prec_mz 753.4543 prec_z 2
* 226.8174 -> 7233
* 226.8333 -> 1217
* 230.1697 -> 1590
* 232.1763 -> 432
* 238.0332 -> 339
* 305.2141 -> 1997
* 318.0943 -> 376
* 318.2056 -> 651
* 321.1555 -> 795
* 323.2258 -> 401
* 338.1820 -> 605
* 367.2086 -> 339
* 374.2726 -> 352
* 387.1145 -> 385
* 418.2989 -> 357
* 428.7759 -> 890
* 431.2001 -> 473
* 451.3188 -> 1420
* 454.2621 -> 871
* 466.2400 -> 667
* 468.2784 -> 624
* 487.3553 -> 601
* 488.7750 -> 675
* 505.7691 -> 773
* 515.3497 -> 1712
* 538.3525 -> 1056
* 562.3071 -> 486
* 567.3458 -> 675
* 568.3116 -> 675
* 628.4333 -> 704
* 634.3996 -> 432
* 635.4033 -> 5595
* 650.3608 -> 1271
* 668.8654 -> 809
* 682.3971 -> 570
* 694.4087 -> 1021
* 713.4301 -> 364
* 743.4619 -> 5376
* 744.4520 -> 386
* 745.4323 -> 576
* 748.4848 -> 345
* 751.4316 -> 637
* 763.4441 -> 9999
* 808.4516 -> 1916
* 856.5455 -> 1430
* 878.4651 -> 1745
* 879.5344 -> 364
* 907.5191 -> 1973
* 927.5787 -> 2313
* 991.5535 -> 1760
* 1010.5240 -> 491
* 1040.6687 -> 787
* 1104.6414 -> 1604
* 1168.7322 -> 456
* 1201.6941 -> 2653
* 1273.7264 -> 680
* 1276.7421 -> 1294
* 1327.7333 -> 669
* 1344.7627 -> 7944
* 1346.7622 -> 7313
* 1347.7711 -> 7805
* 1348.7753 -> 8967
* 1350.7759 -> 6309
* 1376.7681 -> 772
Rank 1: (tmtpro)-PILDIALQYR (prob. 99%)
Modifications: a TMTpro tag on the N-terminus; Formula: C64[13C]7H117N15[15N]2O18; Monoisotopic mass: 1504.8938 Da; Share of listed intensity explained: 30%; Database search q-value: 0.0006; Observed mass: 1504.894 Da
Assigned peaks:
* 226.8174 -> 7233 (unassigned)
* 226.8333 -> 1217 (unassigned)
* 230.1697 -> 1590 (unassigned)
* 232.1763 -> 432 (unassigned)
* 238.0332 -> 339 (unassigned)
* 305.2141 -> 1997 (tag ion)
* 318.0943 -> 376 (unassigned)
* 318.2056 -> 651 (unassigned)
* 321.1555 -> 795 (y2-NH3)
* 323.2258 -> 401 (unassigned)
* 338.1820 -> 605 (y2)
* 367.2086 -> 339 (unassigned)
* 374.2726 -> 352 (a1)
* 387.1145 -> 385 (unassigned)
* 418.2989 -> 357 (unassigned)
* 428.7759 -> 890 (unassigned)
* 431.2001 -> 473 (unassigned)
* 451.3188 -> 1420 (unassigned)
* 454.2621 -> 871 (unassigned)
* 466.2400 -> 667 (y3)
* 468.2784 -> 624 (unassigned)
* 487.3553 -> 601 (a2)
* 488.7750 -> 675 (unassigned)
* 505.7691 -> 773 (unassigned)
* 515.3497 -> 1712 (b2)
* 538.3525 -> 1056 (unassigned)
* 562.3071 -> 486 (unassigned)
* 567.3458 -> 675 (unassigned)
* 568.3116 -> 675 (unassigned)
* 628.4333 -> 704 (b3)
* 634.3996 -> 432 (unassigned)
* 635.4033 -> 5595 (unassigned)
* 650.3608 -> 1271 (y5)
* 668.8654 -> 809 (unassigned)
* 682.3971 -> 570 (unassigned)
* 694.4087 -> 1021 (unassigned)
* 713.4301 -> 364 (unassigned)
* 743.4619 -> 5376 (b4)
* 744.4520 -> 386 (precursor-H2O++)
* 745.4323 -> 576 (unassigned)
* 748.4848 -> 345 (unassigned)
* 751.4316 -> 637 (unassigned)
* 763.4441 -> 9999 (y6)
* 808.4516 -> 1916 (unassigned)
* 856.5455 -> 1430 (b5)
* 878.4651 -> 1745 (y7)
* 879.5344 -> 364 (unassigned)
* 907.5191 -> 1973 (unassigned)
* 927.5787 -> 2313 (b6)
* 991.5535 -> 1760 (y8)
* 1010.5240 -> 491 (unassigned)
* 1040.6687 -> 787 (b7)
* 1104.6414 -> 1604 (y9)
* 1168.7322 -> 456 (b8)
* 1201.6941 -> 2653 (unassigned)
* 1273.7264 -> 680 (unassigned)
* 1276.7421 -> 1294 (unassigned)
* 1327.7333 -> 669 (unassigned)
* 1344.7627 -> 7944 (unassigned)
* 1346.7622 -> 7313 (unassigned)
* 1347.7711 -> 7805 (unassigned)
* 1348.7753 -> 8967 (unassigned)
* 1350.7759 -> 6309 (unassigned)
* 1376.7681 -> 772 (unassigned)

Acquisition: Protease used: trypsin. Acquisition instrument: Orbitrap Fusion Lumos.